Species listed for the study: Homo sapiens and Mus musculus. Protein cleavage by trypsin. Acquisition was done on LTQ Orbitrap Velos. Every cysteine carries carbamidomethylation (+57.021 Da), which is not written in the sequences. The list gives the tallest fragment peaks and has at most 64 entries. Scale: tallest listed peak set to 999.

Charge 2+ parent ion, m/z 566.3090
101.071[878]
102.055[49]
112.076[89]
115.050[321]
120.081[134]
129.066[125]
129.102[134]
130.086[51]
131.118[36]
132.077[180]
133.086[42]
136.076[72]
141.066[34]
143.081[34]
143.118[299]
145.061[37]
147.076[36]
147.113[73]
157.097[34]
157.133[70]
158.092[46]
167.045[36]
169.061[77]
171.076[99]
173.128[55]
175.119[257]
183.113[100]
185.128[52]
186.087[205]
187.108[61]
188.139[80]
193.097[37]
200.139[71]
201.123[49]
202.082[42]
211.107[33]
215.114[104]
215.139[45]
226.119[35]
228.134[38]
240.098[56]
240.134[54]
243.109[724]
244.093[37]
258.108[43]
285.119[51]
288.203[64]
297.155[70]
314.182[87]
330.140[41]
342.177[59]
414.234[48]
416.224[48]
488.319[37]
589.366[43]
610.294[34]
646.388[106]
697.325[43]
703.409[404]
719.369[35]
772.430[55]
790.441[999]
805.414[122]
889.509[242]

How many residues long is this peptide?
It contains 12 residues.

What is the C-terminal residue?
That is arginine (R).

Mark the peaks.
175.119 -> y1 +R; 288.203 -> y2 +L; 488.319 -> y4 +SI; 589.366 -> y5 +T; 646.388 -> y6 +G; 703.409 -> y7 +G; 790.441 -> y8 +S; 889.509 -> y9 +V; 115.050 -> b2 +GG; 243.109 -> b3 +Q; 342.177 -> b4 +V; 158.092 -> y1-NH3; 772.430 -> y8-H2O; 215.114 -> a3; 314.182 -> a4; 145.061 -> int(SG); 173.128 -> int(SI-CO); 183.113 -> int(SI-H2O); 186.087 -> int(GQ); 187.108 -> int(VS); 200.139 -> int(QV-CO); 201.123 -> int(SI); 202.082 -> int(SGG); 228.134 -> int(QV); 101.071 -> imm(Q)

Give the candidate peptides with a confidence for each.
1. GGQVSGGTSILR (confidence 99%)

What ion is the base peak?
The ion observed at m/z 790.441 is y8. It represents the last 8 residues (SGGTSILR), charge 1+.

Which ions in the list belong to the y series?
y1, y2, y4, y5, y6, y7, y8 and y9.

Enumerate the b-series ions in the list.
b2, b3 and b4.